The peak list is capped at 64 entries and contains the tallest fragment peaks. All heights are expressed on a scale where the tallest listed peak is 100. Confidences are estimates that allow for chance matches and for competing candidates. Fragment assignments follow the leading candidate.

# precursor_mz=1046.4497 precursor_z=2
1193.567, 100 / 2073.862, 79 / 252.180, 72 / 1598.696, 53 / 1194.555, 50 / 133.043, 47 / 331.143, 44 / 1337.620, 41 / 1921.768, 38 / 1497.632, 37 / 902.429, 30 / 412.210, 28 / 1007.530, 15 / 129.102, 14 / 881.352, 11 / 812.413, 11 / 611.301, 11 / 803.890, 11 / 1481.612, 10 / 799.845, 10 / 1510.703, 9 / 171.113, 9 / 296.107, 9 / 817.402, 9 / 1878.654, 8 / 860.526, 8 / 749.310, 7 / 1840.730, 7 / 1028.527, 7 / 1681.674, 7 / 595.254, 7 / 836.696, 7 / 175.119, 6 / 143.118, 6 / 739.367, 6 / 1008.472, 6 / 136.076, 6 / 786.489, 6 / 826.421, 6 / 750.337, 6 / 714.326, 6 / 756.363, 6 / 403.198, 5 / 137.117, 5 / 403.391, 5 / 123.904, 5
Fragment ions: 252.180 (y2) | 412.210 (y3) | 611.301 (y5) | 739.367 (y6) | 902.429 (y7) | 1193.567 (y10) | 1337.620 (y12) | 1497.632 (y13) | 1598.696 (y14) | 799.845 (y14^2+) | 1921.768 (y16) | 171.113 (b2) | 331.143 (b3) | 595.254 (b5) | 1481.612 (b13) | 1840.730 (b16) | 137.117 (y1-18) | 143.118 (a2) | 133.043 (C(cam) immonium) | 136.076 (Y immonium)
Proposed sequence: GLC(cam)YTC(cam)GSPGHYQAQC(cam)PK(+8)
Assignment confidence: very high
Calculated mass: 2090.8852 Da
Mass error: -0.2 ppm
Backbone bonds with an ion: 11 of 17
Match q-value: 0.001
Precursor neutral mass: 2090.885 Da
Residues whose order the peaks leave open: G1-L2, G7-S8, P9-H11, A14-Q15, P17-K18

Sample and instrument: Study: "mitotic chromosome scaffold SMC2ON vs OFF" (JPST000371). The origin of the sample is Gallus gallus. Mitotic chromosome scaffolds isolated from SILAC-labelled cells with SMC2 on or off, mixed, digested and analysed by LC-MS/MS with HCD on an LTQ Orbitrap Velos. Recorded for this sample: material: mitotic chromosome scaffold; silac mix: SMC2 on versus SMC2 off. The digestion used trypsin. Data were collected on LTQ Orbitrap Velos.